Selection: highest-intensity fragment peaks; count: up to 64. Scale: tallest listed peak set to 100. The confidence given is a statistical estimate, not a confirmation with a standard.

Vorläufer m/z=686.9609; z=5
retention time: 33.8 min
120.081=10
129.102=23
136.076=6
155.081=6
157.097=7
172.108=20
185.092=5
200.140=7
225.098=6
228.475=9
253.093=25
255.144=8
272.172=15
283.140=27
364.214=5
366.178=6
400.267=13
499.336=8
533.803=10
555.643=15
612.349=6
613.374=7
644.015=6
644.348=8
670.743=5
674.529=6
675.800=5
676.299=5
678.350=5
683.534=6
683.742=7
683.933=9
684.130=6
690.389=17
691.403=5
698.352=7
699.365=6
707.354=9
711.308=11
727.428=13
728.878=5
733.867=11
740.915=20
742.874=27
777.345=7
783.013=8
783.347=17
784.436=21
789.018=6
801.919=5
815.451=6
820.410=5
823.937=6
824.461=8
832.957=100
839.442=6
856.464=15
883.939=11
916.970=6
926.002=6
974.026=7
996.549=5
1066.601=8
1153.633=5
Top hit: AKSPGVRQPGSSSSSAPGQPSTGVARPTVSSGPVPR
P(correct): 90%
Competing matches: none close
Mods: none
Theoretical neutral mass: 3429.7713 Da
Precursor mass error: -0.9 ppm
Intensity explained: 54%
Bonds covered: 12 of 35
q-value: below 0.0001
Annotation: 129.102 [internal-GV-CO], 155.081 [internal-PG], 157.097 [internal-GV], 185.092 [internal-SP], 200.140 [b2], 255.144 [y2-NH3], 272.172 [y2], 283.140 [internal-QPG], 555.643 [y17+++], 612.349 [y6], 690.389 [y14++], 698.352 [b15-H2O++], 699.365 [y7], 707.354 [b15++], 733.867 [b16-H2O++], 740.915 [y15++], 742.874 [b16++], 784.436 [y16++], 823.937 [y17-H2O++], 824.461 [b8], 832.957 [y17++], 883.939 [b19++], 916.970 [y19-NH3++], 974.026 [y20++], 996.549 [y10]

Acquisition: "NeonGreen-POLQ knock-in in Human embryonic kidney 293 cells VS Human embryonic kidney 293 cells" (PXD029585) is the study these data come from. The sample was obtained from Homo sapiens. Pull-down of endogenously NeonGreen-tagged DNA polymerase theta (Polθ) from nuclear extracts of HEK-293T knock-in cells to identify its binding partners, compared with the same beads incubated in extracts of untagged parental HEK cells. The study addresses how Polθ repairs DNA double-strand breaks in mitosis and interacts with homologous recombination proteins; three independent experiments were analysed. Sample details: strain: HEK-293T; material: nuclear extract; extract: mNeonGreen-Trap immunoprecipitation. The proteins underwent trypsin digestion. Tandem mass spectra were obtained on Orbitrap Exploris 480 by means of HCD fragmentation.